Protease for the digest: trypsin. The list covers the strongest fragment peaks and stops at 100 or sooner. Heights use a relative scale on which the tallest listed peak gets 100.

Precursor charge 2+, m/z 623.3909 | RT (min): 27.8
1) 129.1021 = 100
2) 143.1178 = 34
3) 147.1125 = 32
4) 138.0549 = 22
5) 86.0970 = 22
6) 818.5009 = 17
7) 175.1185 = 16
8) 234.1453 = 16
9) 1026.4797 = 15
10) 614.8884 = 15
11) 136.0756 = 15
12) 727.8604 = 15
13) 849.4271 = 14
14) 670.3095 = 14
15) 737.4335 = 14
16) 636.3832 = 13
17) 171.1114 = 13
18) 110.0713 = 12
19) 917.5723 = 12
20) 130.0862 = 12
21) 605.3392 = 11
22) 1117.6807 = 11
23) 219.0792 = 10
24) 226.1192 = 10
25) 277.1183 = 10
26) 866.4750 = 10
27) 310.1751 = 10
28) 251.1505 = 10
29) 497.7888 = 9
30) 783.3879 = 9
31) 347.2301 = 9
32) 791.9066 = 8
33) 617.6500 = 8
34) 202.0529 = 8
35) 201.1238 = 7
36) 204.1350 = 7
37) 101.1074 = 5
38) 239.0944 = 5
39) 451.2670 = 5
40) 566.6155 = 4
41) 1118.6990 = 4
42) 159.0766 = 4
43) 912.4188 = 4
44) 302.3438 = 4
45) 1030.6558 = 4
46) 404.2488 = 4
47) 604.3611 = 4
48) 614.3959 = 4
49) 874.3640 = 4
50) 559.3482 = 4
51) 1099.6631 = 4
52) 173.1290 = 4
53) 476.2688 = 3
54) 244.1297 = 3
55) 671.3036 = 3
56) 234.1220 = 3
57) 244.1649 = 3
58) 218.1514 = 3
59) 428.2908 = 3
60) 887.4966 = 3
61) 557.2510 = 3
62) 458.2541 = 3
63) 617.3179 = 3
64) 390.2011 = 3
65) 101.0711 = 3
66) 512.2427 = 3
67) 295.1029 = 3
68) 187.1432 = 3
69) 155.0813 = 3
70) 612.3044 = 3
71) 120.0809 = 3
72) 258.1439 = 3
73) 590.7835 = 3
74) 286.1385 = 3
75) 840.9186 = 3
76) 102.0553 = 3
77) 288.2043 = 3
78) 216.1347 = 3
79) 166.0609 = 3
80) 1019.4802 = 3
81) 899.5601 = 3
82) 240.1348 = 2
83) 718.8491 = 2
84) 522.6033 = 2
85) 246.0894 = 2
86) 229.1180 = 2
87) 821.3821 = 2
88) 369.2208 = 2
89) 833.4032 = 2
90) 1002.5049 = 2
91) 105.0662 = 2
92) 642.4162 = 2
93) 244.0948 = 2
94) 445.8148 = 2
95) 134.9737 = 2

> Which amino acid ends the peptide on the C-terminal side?
Residue: lysine (K).

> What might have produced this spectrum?
KSLVTIKETVK (confidence 99%)

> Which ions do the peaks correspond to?
imm(L/I) 86.0970, a1 101.1074, imm(E) 102.0553, y1-H2O 129.1021, y1-NH3 130.0862, y1 147.1125, b2 216.1347, y3 347.2301, b4 428.2908, y4-H2O 458.2541, y4 476.2688, y10(2+) 559.3482, y5 604.3611, prec-H2O(2+) 614.3959, prec-NH3(2+) 614.8884, b6 642.4162, y7 818.5009, b8 899.5601, y8 917.5723, y9 1030.6558, b10 1099.6631, y10 1117.6807

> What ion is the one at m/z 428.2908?
The peak at m/z 428.2908 comes from b4, that is, the first 4 residues (KSLV), charge 1+.